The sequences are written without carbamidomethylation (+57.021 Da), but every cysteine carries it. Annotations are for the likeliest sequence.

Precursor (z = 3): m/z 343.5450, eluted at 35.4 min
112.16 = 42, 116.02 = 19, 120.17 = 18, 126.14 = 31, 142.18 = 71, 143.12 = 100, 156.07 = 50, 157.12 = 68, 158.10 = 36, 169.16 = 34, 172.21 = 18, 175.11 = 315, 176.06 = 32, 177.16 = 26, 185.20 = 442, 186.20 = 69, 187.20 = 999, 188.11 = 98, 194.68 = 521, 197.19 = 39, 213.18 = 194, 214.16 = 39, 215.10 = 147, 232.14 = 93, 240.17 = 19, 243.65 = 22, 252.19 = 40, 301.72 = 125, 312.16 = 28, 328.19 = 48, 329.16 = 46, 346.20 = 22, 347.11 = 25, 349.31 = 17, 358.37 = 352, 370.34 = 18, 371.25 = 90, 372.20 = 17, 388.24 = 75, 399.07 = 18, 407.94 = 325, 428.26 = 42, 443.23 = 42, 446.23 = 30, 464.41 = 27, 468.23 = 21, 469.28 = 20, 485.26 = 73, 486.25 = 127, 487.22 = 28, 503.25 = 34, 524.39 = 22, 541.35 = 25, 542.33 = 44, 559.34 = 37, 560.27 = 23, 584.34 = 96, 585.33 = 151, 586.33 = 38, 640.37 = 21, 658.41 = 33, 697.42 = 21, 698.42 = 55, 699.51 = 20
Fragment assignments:
175.11	y1 +R
388.24	y3 +GR
194.68	y3(2+)
503.25	y4 +D
252.19	y4(2+)
301.72	y5(2+) +V
358.37	y6(2+) +L
407.94	y7(2+) +V
464.41	y8(2+) +L
215.10	b2 +TL
698.42	b7
371.25	y3-NH3
486.25	y4-NH3
584.34	y5-H2O
585.33	y5-NH3
187.20	a2
372.20	y3-NH3 M+1
487.22	y4-NH3 M+1
586.33	y5-NH3 M+1
699.51	b7 M+1
Proposed peptide: TLVLVDGRR
P(correct): 0.99
Also possible: none in contention
Precursor mass error: -0.6 ppm
Bond coverage: 8 of 8
Stretches of unproven order: none

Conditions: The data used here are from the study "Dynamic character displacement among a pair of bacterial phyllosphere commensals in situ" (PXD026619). Species listed for the study: Rhizobium sp. Leaf68 and Sphingomonas sp. Leaf257. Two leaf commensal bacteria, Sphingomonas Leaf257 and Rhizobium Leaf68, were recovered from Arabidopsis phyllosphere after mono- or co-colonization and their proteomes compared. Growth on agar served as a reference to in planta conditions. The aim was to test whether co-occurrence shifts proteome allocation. Cleavage enzyme: trypsin. The spectra come from Orbitrap Fusion, and fragmentation was by HCD. Expect fragment mass errors of up to 0.5 m/z.